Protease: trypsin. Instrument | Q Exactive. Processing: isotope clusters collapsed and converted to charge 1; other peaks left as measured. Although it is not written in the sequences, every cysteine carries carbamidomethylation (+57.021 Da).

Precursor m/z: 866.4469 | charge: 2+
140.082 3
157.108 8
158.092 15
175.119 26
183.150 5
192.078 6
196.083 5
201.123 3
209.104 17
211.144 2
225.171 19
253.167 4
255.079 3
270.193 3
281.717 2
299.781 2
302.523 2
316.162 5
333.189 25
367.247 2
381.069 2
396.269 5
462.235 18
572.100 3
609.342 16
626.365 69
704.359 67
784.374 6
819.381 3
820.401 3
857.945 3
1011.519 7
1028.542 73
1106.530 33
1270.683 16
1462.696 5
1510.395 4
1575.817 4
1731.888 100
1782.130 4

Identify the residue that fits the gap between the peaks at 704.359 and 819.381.
Observed difference: 115.022. Matching residue: aspartate (D). Residue mass: 115.027.

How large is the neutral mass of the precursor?
With 1.00728 as the proton mass, (m/z − 1.00728) × 2 = 1730.879 Da.

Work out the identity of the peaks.
175.119: y1 +R; 333.189: y3 +TG; 462.235: y4 +E; 704.359: y6 +LE; 819.381: y7 +D; 1106.530: y10 +TSV; 1462.696: y14; 1575.817: y15 +I; 270.193: b2 +RI; 626.365: b6; 1028.542: b10; 1270.683: b12 +LE; 157.108: y1-H2O; 158.092: y1-NH3; 316.162: y3-NH3; 253.167: b2-NH3; 609.342: b6-NH3; 1011.519: b10-NH3; 857.945: prec-NH3²⁺; 1731.888: prec

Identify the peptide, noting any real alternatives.
RILGADTSVDLEETGR
Certainty: 0.99

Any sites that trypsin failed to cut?
The sequence shows 1: after R1.

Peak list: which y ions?
y1, y3, y4, y6, y7, y10, y14 and y15.

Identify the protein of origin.
ATP synthase F(1) complex subunit alpha, mitochondrial (Atp5f1a, Q03265), residues 58 to 73.